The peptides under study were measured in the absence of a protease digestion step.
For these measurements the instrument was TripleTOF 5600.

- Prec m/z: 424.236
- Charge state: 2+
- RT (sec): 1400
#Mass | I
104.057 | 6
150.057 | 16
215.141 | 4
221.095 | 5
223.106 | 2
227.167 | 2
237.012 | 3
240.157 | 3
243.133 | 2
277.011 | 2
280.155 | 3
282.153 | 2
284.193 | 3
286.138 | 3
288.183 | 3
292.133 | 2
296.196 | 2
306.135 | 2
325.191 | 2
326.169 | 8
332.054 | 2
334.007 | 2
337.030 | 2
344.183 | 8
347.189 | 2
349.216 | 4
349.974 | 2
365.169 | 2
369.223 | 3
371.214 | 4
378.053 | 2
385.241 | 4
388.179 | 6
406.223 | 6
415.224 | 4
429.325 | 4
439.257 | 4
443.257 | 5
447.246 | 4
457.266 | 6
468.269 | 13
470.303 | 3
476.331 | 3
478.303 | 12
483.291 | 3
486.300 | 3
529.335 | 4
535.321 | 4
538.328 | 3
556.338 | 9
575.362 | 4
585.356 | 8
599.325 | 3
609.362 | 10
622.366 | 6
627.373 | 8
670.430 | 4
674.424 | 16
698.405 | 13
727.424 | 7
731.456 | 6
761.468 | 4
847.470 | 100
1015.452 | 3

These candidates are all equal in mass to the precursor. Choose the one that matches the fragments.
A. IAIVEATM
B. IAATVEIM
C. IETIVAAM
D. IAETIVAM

Choice C (IETIVAAM). Match counts for b and y ions: 2 for A, 2 for B, 9 for C and 5 for D.

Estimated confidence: confident, 99%
Labelled peaks:
- 150.06: y1
- 215.14: a2
- 221.10: y2
- 243.13: b2
- 284.19: internal-IVA
- 292.13: y3
- 326.17: b3-H2O
- 344.18: b3
- 385.24: internal-TIVA
- 415.22: precursor-H2O++
- 439.26: b4-H2O
- 443.26: internal-ETIV
- 457.27: b4
- 538.33: b5-H2O
- 556.34: b5
- 609.36: b6-H2O
- 627.37: b6
- 698.41: b7
- 847.47: precursor